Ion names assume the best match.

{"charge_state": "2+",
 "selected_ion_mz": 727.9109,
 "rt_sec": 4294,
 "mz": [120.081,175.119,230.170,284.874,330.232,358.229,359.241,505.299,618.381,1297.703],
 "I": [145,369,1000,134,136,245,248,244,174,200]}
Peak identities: [(120.081, "immonium F"), (175.119, "y1"), (230.170, "cleaved tag"), (330.232, "a1"), (358.229, "b1"), (359.241, "y3"), (505.299, "b2"), (618.381, "b3")]
Proposed peptide: [TMT6plex]-QFIYSLDLAR (high, 99%)
Molecular formula: C65[13C]4H108N15[15N]O18
Calculated mass: 1453.8132 Da
Precursor mass error: -4.1 ppm
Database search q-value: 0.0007
Observed mass: 1453.807 Da
Order taken from the database: Y4-D7, L8-A9

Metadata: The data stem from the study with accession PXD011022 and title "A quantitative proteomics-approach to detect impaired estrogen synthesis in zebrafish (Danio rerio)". The biological material was derived from Danio rerio. Sample details: material: testis; time: 21 days exposure. The sample was digested using trypsin. MS instrument: Q Exactive.